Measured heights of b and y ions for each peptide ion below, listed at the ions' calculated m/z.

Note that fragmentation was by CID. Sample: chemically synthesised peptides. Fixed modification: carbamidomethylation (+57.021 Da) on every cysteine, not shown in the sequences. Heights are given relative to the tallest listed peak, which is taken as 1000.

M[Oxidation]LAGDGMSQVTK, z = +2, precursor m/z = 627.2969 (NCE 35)
	248.160; 116 = y2
	261.127; 343 = b2
	332.164; 340 = b3
	347.184; 66 = y6++
	347.229; 66 = y3
	389.185; 77 = b4
	433.208; 23 = y8++
	475.287; 97 = y4
	497.237; 80 = y10++
	504.212; 259 = b5
	553.779; 86 = y11++
	561.234; 92 = b6
	562.320; 363 = y5
	692.274; 75 = b7
	693.360; 81 = y6
	750.381; 419 = y7
	779.306; 55 = b8
	865.408; 166 = y8
	907.365; 47 = b9
	922.430; 935 = y9
	993.467; 1000 = y10
	1006.433; 183 = b10
	1106.551; 92 = y11
	1107.481; 122 = b11

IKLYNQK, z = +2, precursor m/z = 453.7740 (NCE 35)
	147.113; 10 = y1
	242.186; 185 = b2
	275.171; 7 = y2
	276.642; 4 = y4++
	316.692; 1 = b5++
	333.184; 3 = y5++
	355.270; 63 = b3
	389.214; 109 = y3
	397.232; 330 = y6++
	518.334; 30 = b4
	552.278; 205 = y4
	632.377; 13 = b5
	665.362; 1000 = y5
	760.435; 35 = b6
	793.457; 42 = y6

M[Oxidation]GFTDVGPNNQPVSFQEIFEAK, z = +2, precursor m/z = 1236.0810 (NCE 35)
	347.193; 2 = y3
	352.133; 3 = b3
	453.180; 20 = b4
	494.261; 147 = y4
	568.207; 45 = b5
	607.345; 63 = y5
	667.276; 137 = b6
	711.867; 15 = y12++
	724.297; 47 = b7
	736.388; 74 = y6
	821.350; 18 = b8
	864.446; 141 = y7
	874.436; 61 = y15++
	902.947; 58 = y16++
	935.393; 50 = b9
	952.481; 173 = y17++
	1009.995; 38 = y18++
	1011.515; 128 = y8
	1049.436; 85 = b10
	1060.518; 54 = y19++
	1098.547; 544 = y9
	1134.053; 46 = y20++
	1162.563; 30 = y21++
	1177.494; 336 = b11
	1197.615; 23 = y10
	1274.547; 15 = b12
	1294.668; 1000 = y11
	1373.615; 161 = b13
	1422.726; 95 = y12
	1460.647; 32 = b14
	1536.769; 98 = y13
	1607.716; 36 = b15
	1650.812; 23 = y14
	1735.774; 34 = b16
	1747.865; 320 = y15
	1804.886; 642 = y16
	1864.817; 20 = b17
	1903.955; 91 = y17
	1977.901; 64 = b18

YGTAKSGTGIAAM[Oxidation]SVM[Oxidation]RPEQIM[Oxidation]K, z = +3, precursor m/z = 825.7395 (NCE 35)
	261.140; 5 = b5++
	268.149; 5 = y4++
	294.148; 50 = y2
	304.656; 9 = b6++
	322.140; 58 = b3
	333.166; 2 = b7++
	381.197; 4 = y6++
	393.177; 54 = b4
	407.232; 32 = y3
	412.201; 5 = b9++
	459.247; 24 = y7++
	468.743; 9 = b10++
	504.261; 17 = b11++
	521.272; 81 = b5
	532.765; 11 = y8++
	535.291; 66 = y4
	539.780; 9 = b12++
	582.299; 19 = y9++
	608.304; 101 = b6
	613.298; 19 = b13++
	625.815; 25 = y10++
	656.814; 21 = b14++
	664.333; 19 = y5
	665.325; 39 = b7
	699.333; 24 = y11++
	734.852; 58 = y12++
	761.386; 477 = y6
	766.373; 65 = b8
	770.370; 58 = y13++
	855.423; 91 = y15++
	857.916; 123 = b17++
	905.947; 69 = y16++
	906.443; 59 = b18++
	917.487; 41 = y7
	934.457; 239 = y17++
	936.479; 112 = b10
	970.964; 217 = b19++
	977.973; 1000 = y18++
	1007.516; 53 = b11
	1034.993; 188 = b20++
	1042.021; 333 = y19++
	1064.523; 54 = y8
	1077.539; 169 = y20++
	1078.553; 71 = b12
	1091.535; 261 = b21++
	1128.063; 16 = y21++
	1156.574; 54 = y22++
	1163.591; 18 = y9
	1165.053; 141 = b22++
	1225.588; 12 = b13
	1250.623; 26 = y10
	1312.620; 4 = b14
	1397.659; 11 = y11
	1411.689; 4 = b15
	1468.696; 3 = y12
	1539.733; 4 = y13
	1558.724; 5 = b16
	1714.825; 2 = b17

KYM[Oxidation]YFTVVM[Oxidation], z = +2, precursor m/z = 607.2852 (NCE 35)
	265.122; 593 = y2
	292.166; 15 = b2
	364.190; 123 = y3
	375.170; 20 = b5++
	439.201; 107 = b3
	465.238; 478 = y4
	475.228; 73 = b7++
	524.762; 191 = b8++
	602.264; 6 = b4
	612.306; 9 = y5
	749.333; 374 = b5
	775.370; 122 = y6
	850.380; 192 = b6
	922.405; 25 = y7
	949.449; 897 = b7
	1048.517; 1000 = b8
	1085.468; 11 = y8

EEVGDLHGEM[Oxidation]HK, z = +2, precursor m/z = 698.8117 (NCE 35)
	259.092; 76 = b2
	284.172; 36 = y2
	358.161; 25 = b3
	377.669; 8 = y6++
	415.182; 16 = b4
	419.190; 6 = b8++
	431.207; 157 = y3
	434.211; 273 = y7++
	491.724; 11 = y8++
	520.235; 239 = y9++
	530.209; 107 = b5
	557.229; 13 = b10++
	569.769; 1000 = y10++
	617.271; 653 = y5
	625.759; 561 = b11++
	643.293; 110 = b6
	754.330; 484 = y6
	780.352; 342 = b7
	837.374; 67 = b8
	867.414; 490 = y7
	966.416; 186 = b9
	982.441; 40 = y8
	1039.463; 238 = y9
	1113.452; 88 = b10
	1138.531; 45 = y10
	1250.511; 145 = b11
	1267.574; 6 = y11

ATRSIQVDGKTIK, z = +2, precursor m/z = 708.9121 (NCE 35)
	260.197; 41 = y2
	329.188; 35 = b6++
	329.193; 35 = b3
	331.198; 2 = y6++
	361.245; 100 = y3
	378.722; 2 = b7++
	416.225; 16 = b4
	436.235; 5 = b8++
	444.761; 4 = y8++
	464.746; 7 = b9++
	489.340; 15 = y4
	501.303; 28 = y9++
	528.793; 101 = b10++
	529.309; 95 = b5
	546.361; 469 = y5
	579.317; 260 = b11++
	622.870; 23 = y11++
	635.859; 339 = b12++
	657.368; 142 = b6
	661.388; 74 = y6
	673.394; 30 = y12++
	756.436; 224 = b7
	760.456; 34 = y7
	871.463; 1000 = b8
	888.515; 26 = y8
	928.485; 106 = b9
	1001.599; 20 = y9
	1056.580; 375 = b10
	1088.631; 48 = y10
	1157.627; 59 = b11
	1244.732; 2 = y11
	1270.711; 59 = b12

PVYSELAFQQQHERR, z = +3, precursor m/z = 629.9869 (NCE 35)
	175.119; 1 = y1
	197.128; 23 = b2
	299.164; 1 = y4++
	331.220; 9 = y2
	360.192; 14 = b3
	427.223; 4 = y6++
	447.224; 4 = b4
	460.263; 1 = y3
	491.252; 6 = y7++
	564.786; 25 = y8++
	576.266; 13 = b5
	600.305; 41 = y9++
	656.847; 61 = y10++
	689.350; 5 = b6
	721.368; 38 = y11++
	725.380; 1 = y5
	760.388; 5 = b7
	764.884; 173 = y12++
	779.370; 12 = b13++
	846.416; 1000 = y13++
	853.439; 1 = y6
	857.421; 5 = b14++
	895.950; 114 = y14++
	907.456; 2 = b8
	981.497; 1 = y7
	1035.515; 1 = b9
	1128.566; 1 = y8
	1163.573; 1 = b10
	1199.603; 1 = y9
	1291.632; 1 = b11
	1312.687; 1 = y10
	1557.733; 1 = b13

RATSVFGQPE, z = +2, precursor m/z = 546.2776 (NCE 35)
	228.146; 5 = b2
	245.113; 789 = y2
	258.150; 1 = b5++
	329.193; 8 = b3
	331.685; 1 = b6++
	360.195; 7 = b7++
	373.172; 11 = y3
	416.225; 9 = b4
	424.225; 26 = b8++
	430.193; 35 = y4
	472.751; 72 = b9++
	515.294; 124 = b5
	577.262; 89 = y5
	662.362; 140 = b6
	676.330; 6 = y6
	719.383; 30 = b7
	763.362; 7 = y7
	847.442; 1000 = b8
	864.410; 6 = y8
	935.447; 1 = y9
	944.495; 3 = b9

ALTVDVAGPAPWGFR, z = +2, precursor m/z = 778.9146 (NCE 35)
	286.176; 10 = b3
	322.187; 14 = y2
	379.209; 104 = y3
	385.245; 20 = b4
	444.230; 5 = y8++
	500.271; 39 = b5
	529.283; 6 = y10++
	565.288; 11 = y4
	586.796; 5 = y11++
	599.340; 93 = b6
	636.330; 23 = y12++
	662.341; 281 = y5
	670.377; 220 = b7
	686.854; 45 = y13++
	727.398; 161 = b8
	733.378; 14 = y6
	743.396; 1 = y14++
	824.451; 4 = b9
	830.431; 610 = y7
	887.452; 1000 = y8
	895.488; 144 = b10
	958.489; 504 = y9
	992.541; 4 = b11
	1057.558; 84 = y10
	1172.585; 124 = y11
	1178.620; 89 = b12
	1235.642; 16 = b13
	1271.653; 17 = y12
	1372.701; 9 = y13
	1382.710; 41 = b14